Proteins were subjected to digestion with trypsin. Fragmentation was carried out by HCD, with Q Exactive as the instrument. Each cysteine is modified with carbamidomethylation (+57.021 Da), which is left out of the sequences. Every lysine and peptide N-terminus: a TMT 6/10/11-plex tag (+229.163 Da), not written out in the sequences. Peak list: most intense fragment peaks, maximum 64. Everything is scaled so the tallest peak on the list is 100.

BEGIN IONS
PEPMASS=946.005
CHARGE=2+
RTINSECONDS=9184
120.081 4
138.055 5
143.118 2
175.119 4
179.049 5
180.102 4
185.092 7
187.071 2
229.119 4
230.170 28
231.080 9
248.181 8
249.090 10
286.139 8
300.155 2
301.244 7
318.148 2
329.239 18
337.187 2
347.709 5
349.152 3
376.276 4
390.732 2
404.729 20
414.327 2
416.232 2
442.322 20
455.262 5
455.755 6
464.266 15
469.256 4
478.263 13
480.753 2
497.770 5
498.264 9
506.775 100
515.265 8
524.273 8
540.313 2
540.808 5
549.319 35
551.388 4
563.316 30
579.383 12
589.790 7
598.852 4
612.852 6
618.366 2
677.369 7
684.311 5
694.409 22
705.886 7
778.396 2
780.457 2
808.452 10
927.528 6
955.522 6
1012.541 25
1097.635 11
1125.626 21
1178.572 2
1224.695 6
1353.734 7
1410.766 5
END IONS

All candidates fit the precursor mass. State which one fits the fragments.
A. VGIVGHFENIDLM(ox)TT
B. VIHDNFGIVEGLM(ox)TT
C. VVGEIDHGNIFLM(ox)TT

Option B. Compare the matched b and y ions: 3 for A, 16 for B and 3 for C.

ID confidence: fairly confident
What each peak is:
b7 2+	506.78
b8 2+	563.32
tag ion	230.17
b7	1012.54
b4	694.41
b8	1125.63
b2	442.32
b1	329.24
b3	579.38
a8	1097.64
internal M(ox)T	249.09
b5	808.45
b7-NH3 2+	498.26
internal M(ox)T-H2O	231.08
internal VEG	286.14
b11 2+	705.89
b10	1353.73
a1	301.24
b10 2+	677.37
b9	1224.70
b9 2+	612.85
b6	955.52
a6	927.53
b7-H2O 2+	497.77
b11	1410.77
a3	551.39
imm F	120.08
internal VE	229.12
internal EGL	300.16
internal GLM(ox)	318.15
internal EG	187.07
a5	780.46
a2	414.33